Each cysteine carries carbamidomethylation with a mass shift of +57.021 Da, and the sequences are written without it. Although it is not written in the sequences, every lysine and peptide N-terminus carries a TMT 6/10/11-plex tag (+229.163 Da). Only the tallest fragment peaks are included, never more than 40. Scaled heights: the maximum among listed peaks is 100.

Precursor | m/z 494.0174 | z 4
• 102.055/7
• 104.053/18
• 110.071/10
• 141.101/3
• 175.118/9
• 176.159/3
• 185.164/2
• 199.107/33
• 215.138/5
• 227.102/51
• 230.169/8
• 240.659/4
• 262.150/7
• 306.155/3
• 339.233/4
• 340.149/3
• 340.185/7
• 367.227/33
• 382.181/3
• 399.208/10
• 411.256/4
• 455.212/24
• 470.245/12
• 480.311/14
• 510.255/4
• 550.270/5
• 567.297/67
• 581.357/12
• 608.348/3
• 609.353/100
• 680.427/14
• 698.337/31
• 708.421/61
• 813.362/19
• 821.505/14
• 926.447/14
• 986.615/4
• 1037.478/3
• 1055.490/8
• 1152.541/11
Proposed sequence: HIEVIPEIDMPAHSR (99%)
Molecular formula: C84[13C]4H142N23[15N]O25S | Explained intensity: 96% | Measured neutral mass: 1972.040 Da | Order not fixed by the main ion series: none
Annotation:
175.12,y1+
262.15,y2+
399.21,y3+
470.25,y4+
567.30,y5+
698.34,y6+
813.36,y7+
926.45,y8+
1055.49,y9+
1152.54,y10+
367.23,b1+
480.31,b2+
240.66,b2++
609.35,b3+
708.42,b4+
821.51,b5+
411.26,b5++
382.18,y3-NH3+
550.27,y5-NH3+
455.21,y8-NH3++
1037.48,y9-H2O+
339.23,a1+
581.36,a3+
680.43,a4+
199.11,internal PE-CO
227.10,internal PE
306.16,internal PAH
340.19,internal IPE
102.06,imm E
104.05,imm M
110.07,imm H
230.17,tag ion

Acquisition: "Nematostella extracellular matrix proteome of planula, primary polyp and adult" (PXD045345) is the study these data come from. The analysed material came from Nematostella vectensis. Sample details: material: decellularized mesoglea (extracellular matrix). Digested with trypsin. The experiment used Q Exactive as its mass spectrometer.